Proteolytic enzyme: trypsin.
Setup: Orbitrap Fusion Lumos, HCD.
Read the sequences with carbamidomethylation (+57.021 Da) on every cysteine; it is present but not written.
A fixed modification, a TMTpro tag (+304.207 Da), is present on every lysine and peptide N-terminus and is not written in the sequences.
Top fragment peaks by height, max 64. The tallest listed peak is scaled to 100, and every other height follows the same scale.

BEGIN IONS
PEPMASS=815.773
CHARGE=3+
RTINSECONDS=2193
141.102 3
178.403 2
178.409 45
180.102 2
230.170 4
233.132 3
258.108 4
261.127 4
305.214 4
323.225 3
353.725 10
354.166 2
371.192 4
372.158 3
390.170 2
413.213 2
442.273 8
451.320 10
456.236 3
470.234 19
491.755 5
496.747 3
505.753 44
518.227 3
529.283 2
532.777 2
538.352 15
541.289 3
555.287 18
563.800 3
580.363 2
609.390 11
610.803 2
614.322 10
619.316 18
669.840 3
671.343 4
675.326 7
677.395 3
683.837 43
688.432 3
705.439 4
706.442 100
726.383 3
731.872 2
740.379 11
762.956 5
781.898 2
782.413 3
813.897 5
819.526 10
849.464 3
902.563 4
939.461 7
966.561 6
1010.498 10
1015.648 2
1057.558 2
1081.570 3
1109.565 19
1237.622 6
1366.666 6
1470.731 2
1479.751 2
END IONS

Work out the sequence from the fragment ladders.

The precursor sits at m/z 815.773 with charge 3+, so the neutral mass is 2444.297 Da.

For the y series, read from the C-terminus and start from water plus a proton (19.018):
y1 451.320: +432.302 = K(+304.21)
y2 538.352: +87.032 = S
y3 609.390: +71.038 = A
y4 706.442: +97.052 = P
y5 819.526: +113.084 = L/I
y6 966.561: +147.035 = M(+15.99)
Final y -> MH+: 1478.74 = an open gap

b ladder (N-terminus first), start = proton (1.007):
b1 442.273: +441.266 = H with the terminal +304.21
b3 614.322: +172.049 = tentatively D + G, order unknown
b4 671.343: +57.021 = G
b 939.461: +268.118 = tentatively H + M, order unknown
b 1010.498: +71.037 = A
b 1109.565: +99.067 = V
b 1237.622: +128.057 = Q
b 1366.666: +129.044 = E
b 1479.751: +113.085 = L/I

That gives H<gap 172.049>G<gap 268.118>AVQELM[Oxidation]LPASK; these steps do not settle the rest. L = Leu or Ile.

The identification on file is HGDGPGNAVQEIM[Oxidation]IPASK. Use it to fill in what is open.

GD accounts for the 172.049 gap (calc. 172.048).
PGN accounts for the 268.118 gap (calc. 268.117).
Total: 2444.298 Da calculated, 2444.297 Da from the precursor.

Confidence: very strong
Peak identities:
y1	451.320
y2	538.352
y3	609.390
y4	706.442
y4(2+)	353.725
y5	819.526
y6	966.561
b1	442.273
b3	614.322
b4	671.343
b6(2+)	413.213
b7	939.461
b7(2+)	470.234
b8	1010.498
b8(2+)	505.753
b9	1109.565
b9(2+)	555.287
b10	1237.622
b10(2+)	619.316
b11	1366.666
b11(2+)	683.837
b12	1479.751
b12(2+)	740.379
b13(2+)	813.897
y4-H2O	688.432
y6-CH4SO	902.563
y7-CH4SO	1015.648
b8-H2O(2+)	496.747
b10-NH3(2+)	610.803
b11-NH3(2+)	675.326
b12-NH3(2+)	731.872
a9	1081.570
int IM[Oxidation]-CO	233.132
int QE	258.108
int IM[Oxidation]	261.127
int QEI	371.192
int EIM[Oxidation]-H2O	372.158
int EIM[Oxidation]	390.170
int QEIM[Oxidation]	518.227
tag ion	305.214